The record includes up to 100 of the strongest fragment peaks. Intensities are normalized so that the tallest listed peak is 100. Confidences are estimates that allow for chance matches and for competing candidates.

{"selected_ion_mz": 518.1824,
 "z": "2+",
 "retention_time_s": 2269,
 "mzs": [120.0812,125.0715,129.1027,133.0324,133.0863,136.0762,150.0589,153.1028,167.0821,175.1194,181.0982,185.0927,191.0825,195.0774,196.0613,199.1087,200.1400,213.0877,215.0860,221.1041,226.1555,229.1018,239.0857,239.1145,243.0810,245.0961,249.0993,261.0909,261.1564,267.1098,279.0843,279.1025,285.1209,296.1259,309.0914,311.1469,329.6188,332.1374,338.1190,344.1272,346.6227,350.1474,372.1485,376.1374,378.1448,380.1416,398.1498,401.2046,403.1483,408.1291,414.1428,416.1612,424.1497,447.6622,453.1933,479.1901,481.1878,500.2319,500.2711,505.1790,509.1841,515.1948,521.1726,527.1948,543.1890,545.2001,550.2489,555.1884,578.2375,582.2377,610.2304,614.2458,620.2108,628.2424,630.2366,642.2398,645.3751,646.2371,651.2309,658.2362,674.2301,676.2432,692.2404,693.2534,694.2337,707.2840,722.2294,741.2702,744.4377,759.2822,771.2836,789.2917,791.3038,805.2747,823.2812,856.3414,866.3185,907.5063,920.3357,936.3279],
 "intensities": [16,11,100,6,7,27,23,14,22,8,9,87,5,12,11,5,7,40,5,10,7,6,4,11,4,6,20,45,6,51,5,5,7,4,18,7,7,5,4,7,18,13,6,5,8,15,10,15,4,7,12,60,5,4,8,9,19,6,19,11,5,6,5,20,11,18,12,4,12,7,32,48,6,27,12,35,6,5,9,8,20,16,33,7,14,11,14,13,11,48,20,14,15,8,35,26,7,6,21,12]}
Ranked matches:
1. DPMM[+15.9949]EHEM (fairly confident)
2. DPM[+15.9949]MEHEM (doubtful)
PTMs: oxidation on M4; Elemental formula: C40H62N10O16S3; Calculated monoisotopic mass: 1034.3507 Da; Error: -0.5 ppm; Matched intensity: 44%; Cleavages seen: 7 of 7; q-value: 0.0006
Labelled peaks for the leading candidate: 185.0927 is a2, 416.1612 is y3, 759.2822 is y6-CH4SO, 261.0909 is y2-H2O, 213.0877 is b2, 642.2398 is int PMM[+15.9949]EH, 823.2812 is y6, 692.2404 is y5, 628.2424 is y5-CH4SO, 856.3414 is y7-CH4SO, 150.0589 is y1, 920.3357 is y7, 771.2836 is int PMM[+15.9949]EHE, 674.2301 is y5-H2O, 527.1948 is y4-H2O, 346.6227 is y5(2+), 545.2001 is y4, 414.1428 is int M[+15.9949]EH, 195.0774 is b2-H2O, 543.1890 is int M[+15.9949]EHE, 505.1790 is int PMM[+15.9949]E, 398.1498 is y3-H2O, 805.2747 is y6-H2O, 344.1272 is b3, 408.1291 is int MM[+15.9949]E, 620.2108 is b5, 376.1374 is int PMM[+15.9949], 509.1841 is p-H2O(2+), 279.1025 is y2

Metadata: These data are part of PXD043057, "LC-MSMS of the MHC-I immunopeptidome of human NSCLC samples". The origin of the sample is Homo sapiens. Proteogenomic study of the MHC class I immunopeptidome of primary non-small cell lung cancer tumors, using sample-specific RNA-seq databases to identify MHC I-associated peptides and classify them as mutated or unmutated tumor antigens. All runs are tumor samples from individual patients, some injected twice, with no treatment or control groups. The sample: material: lung tumor tissue; clinical group: non-small cell lung carcinoma; extract: MHC class I immunoprecipitation (W6/32), eluted peptides. Prep note: protease digestion skipped. The instrument was orbitrap.